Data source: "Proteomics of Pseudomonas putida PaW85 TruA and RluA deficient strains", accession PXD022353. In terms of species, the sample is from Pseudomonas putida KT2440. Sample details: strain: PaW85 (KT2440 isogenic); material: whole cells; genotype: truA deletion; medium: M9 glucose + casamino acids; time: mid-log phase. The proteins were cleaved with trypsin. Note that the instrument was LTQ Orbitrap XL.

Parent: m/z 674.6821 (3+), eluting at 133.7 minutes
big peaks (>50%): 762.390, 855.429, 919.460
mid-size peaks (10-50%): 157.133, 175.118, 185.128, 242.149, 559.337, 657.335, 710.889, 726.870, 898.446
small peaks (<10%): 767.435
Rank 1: ALGAWATIDYSREDVAKR - probable, 90%
Mods: none | Formula: C89H140N26O28 | Mass error: -4.2 ppm | Intensity explained: 77% | Bond coverage: 6 of 17 | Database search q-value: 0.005 | Protein match: NADPH:quinone reductase (qor-I, Q88RQ7) | Location: 183-200 | Taxon: Pseudomonas putida | Stretches of unproven order: A1-L2, T7-K17
Identified fragments: 919.460: y16++ | 855.429: y14++ | 762.390: y13++ | 157.133: a2+ | 175.118: y1+ | 726.870: y12++ | 242.149: b3+ | 185.128: b2+